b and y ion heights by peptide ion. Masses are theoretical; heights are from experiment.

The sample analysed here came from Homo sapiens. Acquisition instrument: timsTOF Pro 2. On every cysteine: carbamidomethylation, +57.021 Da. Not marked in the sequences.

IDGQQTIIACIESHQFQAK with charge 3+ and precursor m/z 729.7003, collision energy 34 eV
229.118 33 "b2", 286.140 29 "b3"
379.701 43 "y6(2+)", 414.198 32 "b4"
423.217 35 "y7(2+)", 487.738 45 "y8(2+)"
493.277 38 "y4", 542.257 22 "b5"
544.280 23 "y9(2+)", 621.336 45 "y5"
624.296 39 "y10(2+)", 643.305 43 "b6"
659.814 58 "y11(2+)", 716.356 43 "y12(2+)"
756.389 23 "b7", 758.394 9 "y6"
772.898 79 "y13(2+)", 823.422 84 "y14(2+)"
845.426 34 "y7", 847.912 29 "b15(2+)"
869.473 16 "b8", 887.451 100 "y15(2+)"
940.510 14 "b9", 951.481 29 "y16(2+)"
974.469 35 "y8", 979.991 51 "y17(2+)"
985.475 33 "b17(2+)", 1037.505 93 "y18(2+)"
1087.553 38 "y9", 1100.541 27 "b10"
1247.584 21 "y10", 1318.621 20 "y11"
1431.705 30 "y12"

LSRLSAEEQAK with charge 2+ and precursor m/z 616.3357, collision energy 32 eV
557.341 68 "b5", 628.378 34 "b6"
757.420 35 "b7", 875.447 61 "y8"
886.463 76 "b8", 1014.521 46 "b9"
1085.559 100 "b10"

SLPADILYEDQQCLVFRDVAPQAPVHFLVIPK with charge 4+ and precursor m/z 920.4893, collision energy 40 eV
244.166 56 "y2", 484.240 43 "b5"
525.329 100 "y9(2+)", 597.324 28 "b6"
673.403 21 "y12(2+)", 710.408 52 "b7"
1002.514 20 "b9", 1082.523 42 "b18(2+)"
1153.646 65 "y20(2+)", 1364.176 67 "b24(2+)"
1403.739 33 "y24(2+)", 1541.813 37 "y26(2+)"

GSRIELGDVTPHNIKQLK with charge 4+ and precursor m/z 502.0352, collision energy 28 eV
260.197 22 "y2", 301.162 22 "b3"
328.690 23 "b6(2+)", 388.255 12 "y3"
414.246 12 "b4", 440.772 53 "y7(2+)"
464.248 17 "b9(2+)", 489.298 100 "y8(2+)"
514.772 22 "b10(2+)", 516.350 29 "y4"
539.822 31 "y9(2+)", 543.289 72 "b5"
589.356 20 "y10(2+)", 629.434 24 "y5"
631.828 14 "b12(2+)", 646.870 19 "y11(2+)"
656.373 39 "b6", 675.380 56 "y12(2+)"
713.394 11 "b7", 731.922 22 "y13(2+)"
743.477 45 "y6", 796.444 14 "y14(2+)"
828.421 70 "b8", 880.536 16 "y7"
927.489 9 "b9", 977.589 15 "y8"
1028.537 11 "b10", 1078.637 21 "y9"
1292.732 24 "y11"

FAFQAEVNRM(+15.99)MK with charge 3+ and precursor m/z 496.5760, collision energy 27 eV
497.744 59 "y8(2+)", 561.773 92 "y9(2+)"
635.308 100 "y10(2+)", 670.826 90 "y11(2+)"
695.333 55 "y5", 793.388 42 "b7"
794.401 64 "y6", 923.444 31 "y7"
994.481 50 "y8"